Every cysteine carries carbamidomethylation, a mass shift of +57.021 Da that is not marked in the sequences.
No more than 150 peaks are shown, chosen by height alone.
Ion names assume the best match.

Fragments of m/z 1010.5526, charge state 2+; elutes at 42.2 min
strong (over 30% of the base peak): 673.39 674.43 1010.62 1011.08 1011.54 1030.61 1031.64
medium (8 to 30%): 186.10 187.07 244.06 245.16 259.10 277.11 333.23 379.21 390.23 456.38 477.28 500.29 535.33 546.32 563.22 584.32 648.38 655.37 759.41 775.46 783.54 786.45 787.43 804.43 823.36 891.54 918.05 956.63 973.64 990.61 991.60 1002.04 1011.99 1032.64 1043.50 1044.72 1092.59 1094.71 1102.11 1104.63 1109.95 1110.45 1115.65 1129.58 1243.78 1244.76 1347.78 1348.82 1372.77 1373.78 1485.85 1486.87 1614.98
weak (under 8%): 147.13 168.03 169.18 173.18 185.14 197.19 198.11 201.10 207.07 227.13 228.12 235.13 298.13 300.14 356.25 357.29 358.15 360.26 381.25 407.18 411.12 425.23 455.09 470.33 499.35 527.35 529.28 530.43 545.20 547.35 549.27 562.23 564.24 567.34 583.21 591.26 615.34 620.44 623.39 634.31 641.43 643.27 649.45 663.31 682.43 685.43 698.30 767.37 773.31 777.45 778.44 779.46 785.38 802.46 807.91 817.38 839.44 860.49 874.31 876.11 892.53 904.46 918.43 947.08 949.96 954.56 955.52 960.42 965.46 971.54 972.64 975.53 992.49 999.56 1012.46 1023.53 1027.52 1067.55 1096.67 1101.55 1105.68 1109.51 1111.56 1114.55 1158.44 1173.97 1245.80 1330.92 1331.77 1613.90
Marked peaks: 147.13 = y1, 244.06 = b3, 333.23 = y2, 379.21 = a4, 390.23 = y3, 407.18 = b4, 477.28 = y4, 535.33 = b5, 620.44 = a6, 648.38 = b6, 649.45 = b6 M+1, 655.37 = y6-H2O, 673.39 = y6, 674.43 = y6 M+1, 759.41 = b7-H2O, 777.45 = b7, 786.45 = y7, 891.54 = b8, 990.61 = b9, 991.60 = b9 M+1, 1030.61 = y9, 1129.58 = y10, 1243.78 = y11, 1244.76 = y11 M+1, 1347.78 = b12, 1348.82 = b12 M+1, 1372.77 = y12, 1373.78 = y12 M+1, 1485.85 = y13
Assignment: SVGYKLENVPFIPVSGWK (near certain, 99%)
Theoretical neutral mass: 2019.0829 Da
Error: +3.8 ppm
Explained intensity: 28%
Backbone bonds with an ion: 13 of 17
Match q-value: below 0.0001
Species: Nitrosopumilus maritimus
Neutral mass: 2019.091 Da
Residues whose order the peaks leave open: S1-G3, P10-F11, P13-V14

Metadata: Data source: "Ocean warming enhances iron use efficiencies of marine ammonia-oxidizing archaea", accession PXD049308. The material is from Nitrosopumilus maritimus SCM1. Sample conditions: strain: SCM1; material: whole cells; medium: trace metal clean medium with 1 mM ammonia. Enzyme: trypsin. MS instrument: Orbitrap Fusion. Fragment masses are of low resolution, good to about 0.5 m/z.